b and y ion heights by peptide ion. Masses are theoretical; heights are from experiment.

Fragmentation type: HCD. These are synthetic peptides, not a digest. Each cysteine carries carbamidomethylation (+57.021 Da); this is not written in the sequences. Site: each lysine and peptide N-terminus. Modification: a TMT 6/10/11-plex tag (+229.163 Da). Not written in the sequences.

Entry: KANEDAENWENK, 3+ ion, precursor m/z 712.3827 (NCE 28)
294.218	3 <b1++>
329.736	2 <b2++>
376.276	14 <y1>
386.758	4 <b3++>
403.224	5 <y4++>
451.279	13 <b4++>
490.319	43 <y2>
508.792	100 <b5++>
544.311	20 <b6++>
587.428	3 <b1>
608.832	54 <b7++>
619.361	50 <y3>
665.854	80 <b8++>
758.893	36 <b9++>
805.441	22 <y4>
823.415	30 <b10++>
880.436	7 <b11++>
919.484	15 <y5>
1016.578	4 <b5>
1048.526	4 <y6>
1087.615	3 <b6>
1119.563	13 <y7>
1216.657	4 <b7>
1234.590	2 <y8>
1330.700	2 <b8>

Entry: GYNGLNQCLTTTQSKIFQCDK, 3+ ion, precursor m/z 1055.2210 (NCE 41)
287.192	40 <b1>
376.276	100 <y1>
450.255	27 <b2>
491.303	16 <y2>
564.298	35 <b3>
621.319	54 <b4>
651.333	22 <y3>
734.403	40 <b5>
779.392	15 <y4>
806.450	6 <y9++>
848.446	30 <b6>
926.460	21 <y5>
976.505	20 <b7>
1039.544	12 <y6>
1136.536	10 <b8>
1249.620	6 <b9>

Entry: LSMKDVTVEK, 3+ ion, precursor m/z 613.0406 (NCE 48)
343.254	66 <b1>
376.276	79 <y1>
430.286	52 <b2>
459.796	8 <b4++>
505.318	50 <y2>
517.309	100 <b5++>
561.327	21 <b3>
566.844	15 <b6++>
617.367	13 <b7++>
638.897	4 <y7++>
666.902	2 <b8++>
704.418	3 <y8++>
705.434	29 <y4>
747.934	2 <y9++>
804.503	25 <y5>
919.530	9 <y6>
1033.612	13 <b5>
1132.680	2 <b6>

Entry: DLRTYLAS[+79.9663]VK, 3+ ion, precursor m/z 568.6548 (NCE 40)
307.695	23 <b3++>
345.197	86 <b1>
358.219	14 <b4++>
376.276	100 <y1>
439.750	25 <b5++>
458.281	11 <b2>
475.344	34 <y2>
496.292	27 <b6++>
531.811	26 <b7++>
680.384	15 <y9++>
878.493	4 <b5>
991.577	4 <b6>
1062.615	4 <b7>

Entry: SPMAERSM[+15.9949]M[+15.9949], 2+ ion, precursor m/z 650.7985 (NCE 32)
166.053	15 <y1>
313.089	6 <y2>
317.202	100 <b1>
400.121	6 <y3>
451.242	32 <b6++>
492.701	5 <y8++>
494.758	12 <b7++>
545.295	58 <b3>
556.222	8 <y4>
568.276	35 <b8++>
616.333	24 <b4>
745.375	38 <b5>
756.302	3 <y6>
901.476	2 <b6>
984.395	45 <y8>

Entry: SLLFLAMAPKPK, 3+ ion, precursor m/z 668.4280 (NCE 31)
317.202	10 <b1>
376.276	20 <y1>
430.286	10 <b2>
464.323	100 <y4++>
473.328	41 <y2>
499.842	38 <y5++>
543.370	17 <b3>
565.362	16 <y6++>
600.881	18 <y7++>
657.423	14 <y8++>
690.439	26 <b4>
730.957	25 <y9++>
765.978	42 <b10++>
787.499	10 <y10++>
803.523	24 <b5>
830.586	4 <y3>
844.041	8 <y11++>
874.560	48 <b6>
927.639	61 <y4>
998.676	13 <y5>
1005.600	23 <b7>
1076.638	31 <b8>
1129.717	6 <y6>
1200.754	5 <y7>

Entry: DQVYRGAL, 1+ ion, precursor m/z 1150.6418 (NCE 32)
345.197	8 <b1>
416.262	4 <y4>
473.256	13 <b2>
572.324	19 <b3>
678.393	4 <y6>
735.387	10 <b4>
806.452	100 <y7>
891.489	11 <b5>
1019.547	5 <b7>

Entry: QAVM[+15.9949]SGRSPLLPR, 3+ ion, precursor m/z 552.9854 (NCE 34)
175.119	72 <y1>
272.172	53 <y2>
298.200	36 <y5++>
341.716	13 <y6++>
358.229	41 <b1>
385.256	18 <y3>
419.767	4 <y7++>
429.266	51 <b2>
448.277	39 <y8++>
488.266	43 <b7++>
491.793	26 <y9++>
498.340	13 <y4>
528.334	73 <b3>
565.311	6 <y10++>
595.393	100 <y5>
614.845	6 <y11++>
636.850	54 <b10++>
650.364	13 <y12++>
675.370	9 <b4>
682.425	70 <y6>
693.392	79 <b11++>
741.919	9 <b12++>
762.402	4 <b5>

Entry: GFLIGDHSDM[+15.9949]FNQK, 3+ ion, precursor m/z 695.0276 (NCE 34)
287.192	8 <b1>
376.276	64 <y1>
434.260	20 <b2>
485.271	44 <b7++>
504.334	41 <y2>
528.787	29 <b8++>
547.344	42 <b3>
586.301	96 <b9++>
618.377	66 <y3>
626.303	10 <y8++>
659.819	23 <b10++>
660.428	29 <b4>
712.327	2 <y10++>
717.450	17 <b5>
733.353	5 <b11++>
765.446	39 <y4>
768.869	3 <y11++>
790.374	4 <b12++>
832.477	100 <b6>
912.481	6 <y5>
969.536	8 <b7>
1027.508	6 <y6>
1114.540	6 <y7>
1171.594	3 <b9>

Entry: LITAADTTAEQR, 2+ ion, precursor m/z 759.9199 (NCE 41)
175.119	52 <y1>
303.178	68 <y2>
343.254	100 <b1>
432.220	5 <y3>
456.338	40 <b2>
503.257	8 <y4>
557.386	32 <b3>
604.305	7 <y5>
628.423	29 <b4>
699.460	18 <b5>
705.353	62 <y6>
814.487	36 <b6>
820.380	5 <y7>
891.417	6 <y8>
915.535	6 <b7>
962.454	9 <y9>
1016.583	4 <b8>
1063.501	16 <y10>
1087.620	2 <b9>
1176.585	13 <y11>

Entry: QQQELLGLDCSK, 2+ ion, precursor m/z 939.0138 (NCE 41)
358.229	100 <b1>
376.276	37 <y1>
463.308	26 <y2>
486.287	59 <b2>
614.346	47 <b3>
623.338	61 <y3>
738.365	21 <y4>
743.389	93 <b4>
851.449	8 <y5>
856.473	40 <b5>
908.471	30 <y6>
969.557	14 <b6>
1021.555	14 <y7>
1026.578	11 <b7>
1134.639	7 <y8>
1139.662	2 <b8>
1254.689	5 <b9>
1263.682	3 <y9>
1391.740	1 <y10>
1519.799	1 <y11>